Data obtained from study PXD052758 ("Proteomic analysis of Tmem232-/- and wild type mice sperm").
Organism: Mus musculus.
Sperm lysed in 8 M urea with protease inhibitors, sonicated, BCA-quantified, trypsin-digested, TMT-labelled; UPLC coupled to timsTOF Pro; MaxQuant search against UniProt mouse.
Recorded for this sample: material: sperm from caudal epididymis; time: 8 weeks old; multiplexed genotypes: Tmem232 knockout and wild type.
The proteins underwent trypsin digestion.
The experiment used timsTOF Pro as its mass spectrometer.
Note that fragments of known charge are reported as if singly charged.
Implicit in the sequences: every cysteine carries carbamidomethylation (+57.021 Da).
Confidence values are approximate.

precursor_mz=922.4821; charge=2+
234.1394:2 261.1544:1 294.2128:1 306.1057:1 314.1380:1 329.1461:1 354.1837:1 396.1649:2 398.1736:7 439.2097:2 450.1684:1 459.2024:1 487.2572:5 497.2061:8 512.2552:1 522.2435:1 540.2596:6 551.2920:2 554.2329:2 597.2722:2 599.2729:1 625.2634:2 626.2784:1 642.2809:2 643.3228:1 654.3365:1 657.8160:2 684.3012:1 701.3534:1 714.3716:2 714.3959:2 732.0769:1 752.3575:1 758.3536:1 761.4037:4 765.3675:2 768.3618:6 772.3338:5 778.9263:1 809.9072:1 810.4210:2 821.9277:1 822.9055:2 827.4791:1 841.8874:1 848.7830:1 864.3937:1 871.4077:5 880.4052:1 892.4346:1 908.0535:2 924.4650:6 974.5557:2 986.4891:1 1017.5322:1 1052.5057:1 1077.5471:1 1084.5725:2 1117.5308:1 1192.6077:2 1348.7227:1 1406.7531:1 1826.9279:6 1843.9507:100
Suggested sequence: NSSHAGAFVIVTEEAIAK, probability 0.90
Mods: none; Chemical formula: C81H130N22O27; Calculated monoisotopic mass: 1842.9476 Da; Precursor error: +1.1 ppm; Explained intensity: 56%; Cleavages seen: 7 of 17; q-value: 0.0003; From protein: Alanine--tRNA ligase, cytoplasmic (Aars1, Q8BGQ7); Protein positions: 730-747; Protein's organism: Mus musculus; Precursor neutral mass: 1842.950 Da; Residues the ladder does not order: N1-S2, S3-A5, I10-V11, T12-K18
Peak assignments:
* 497.2061 = b5
* 554.2329 = b6
* 597.2722 = a7
* 625.2634 = b7
* 643.3228 = y6-NH3
* 761.4037 = y7
* 772.3338 = b8
* 821.9277 = y16 2+
* 871.4077 = b9
* 1843.9507 = prec